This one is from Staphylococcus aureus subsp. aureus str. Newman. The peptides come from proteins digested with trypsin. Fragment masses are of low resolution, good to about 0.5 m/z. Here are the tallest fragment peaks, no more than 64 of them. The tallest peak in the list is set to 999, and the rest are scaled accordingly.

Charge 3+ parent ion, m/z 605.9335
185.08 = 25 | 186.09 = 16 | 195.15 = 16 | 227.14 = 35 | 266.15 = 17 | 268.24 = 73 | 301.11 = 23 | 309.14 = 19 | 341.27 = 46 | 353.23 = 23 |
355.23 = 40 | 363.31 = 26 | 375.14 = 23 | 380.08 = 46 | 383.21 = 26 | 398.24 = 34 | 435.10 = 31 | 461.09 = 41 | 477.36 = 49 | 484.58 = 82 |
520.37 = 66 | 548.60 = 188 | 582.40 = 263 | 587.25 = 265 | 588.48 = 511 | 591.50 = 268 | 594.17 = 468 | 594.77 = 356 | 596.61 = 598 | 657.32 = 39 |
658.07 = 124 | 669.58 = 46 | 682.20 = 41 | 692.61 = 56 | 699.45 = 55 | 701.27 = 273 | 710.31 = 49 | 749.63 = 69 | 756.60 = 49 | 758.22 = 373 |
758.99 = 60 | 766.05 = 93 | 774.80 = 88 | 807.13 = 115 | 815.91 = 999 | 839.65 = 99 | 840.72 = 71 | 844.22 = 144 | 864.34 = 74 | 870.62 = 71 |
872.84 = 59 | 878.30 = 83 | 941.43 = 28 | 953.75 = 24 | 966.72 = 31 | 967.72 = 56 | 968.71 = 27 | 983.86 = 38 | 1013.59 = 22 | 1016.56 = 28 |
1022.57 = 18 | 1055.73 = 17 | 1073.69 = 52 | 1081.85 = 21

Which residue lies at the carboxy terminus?
Lysine, written K.

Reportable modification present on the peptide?
Yes, namely a heavy SILAC label on K16.

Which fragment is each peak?
  268.24 y2
  383.21 y3
  520.37 y4
  1013.59 y8
  658.07 y11 2+
  701.27 y12 2+
  758.22 y13 2+
  815.91 y14 2+
  872.84 y15 2+
  582.40 y15 3+
  301.11 b3
  774.80 b14 2+
  591.50 y10-H2O 2+
  807.13 y14-H2O 2+
  766.05 b14-H2O 2+

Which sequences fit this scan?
{"ANDNSDVSTNDYHDIK(+8.01)": 0.99}

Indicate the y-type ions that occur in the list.
y2, y3, y4, y8, y11, y12, y13, y14 and y15.